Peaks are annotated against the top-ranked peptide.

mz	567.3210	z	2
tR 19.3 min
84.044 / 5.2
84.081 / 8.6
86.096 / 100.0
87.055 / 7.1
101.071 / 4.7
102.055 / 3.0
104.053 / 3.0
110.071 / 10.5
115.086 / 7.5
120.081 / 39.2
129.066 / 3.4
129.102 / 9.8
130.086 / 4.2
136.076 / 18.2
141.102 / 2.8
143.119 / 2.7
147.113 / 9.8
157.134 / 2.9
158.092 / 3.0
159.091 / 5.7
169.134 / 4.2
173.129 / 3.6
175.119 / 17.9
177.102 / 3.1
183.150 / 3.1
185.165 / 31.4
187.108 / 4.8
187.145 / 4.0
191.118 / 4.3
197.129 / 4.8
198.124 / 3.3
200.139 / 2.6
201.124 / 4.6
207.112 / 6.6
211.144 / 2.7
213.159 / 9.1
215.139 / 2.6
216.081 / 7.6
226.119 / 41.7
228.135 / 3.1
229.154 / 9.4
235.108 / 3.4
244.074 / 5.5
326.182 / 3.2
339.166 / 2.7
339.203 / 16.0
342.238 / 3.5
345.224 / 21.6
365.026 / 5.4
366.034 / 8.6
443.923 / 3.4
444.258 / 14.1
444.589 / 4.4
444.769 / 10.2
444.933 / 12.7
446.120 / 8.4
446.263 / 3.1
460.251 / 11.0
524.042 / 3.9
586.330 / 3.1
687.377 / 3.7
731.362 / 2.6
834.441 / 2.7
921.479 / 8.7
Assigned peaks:
y1: 175.119
y3: 345.224
y4: 460.251
y6: 687.377
y7: 834.441
y8: 921.479
b2: 213.159
y1-NH3: 158.092
a2: 185.165
internal-VS: 187.108
internal-NI-CO: 200.139
internal-SF-CO: 207.112
internal-NI: 228.135
internal-SF: 235.108
Imm-L/I: 86.096
Imm-N: 87.055
Imm-F: 120.081
Peptide: IVSFNIN(deam)GLR
Probability correct: 0.98
Modified residues: deamidation on N7 | Theoretical neutral mass: 1132.6241 Da | Mass error: +3.0 ppm | Bonds covered: 6 of 9

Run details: The peptides come from proteins digested with trypsin. Instrument: Q Exactive (fragmentation by HCD).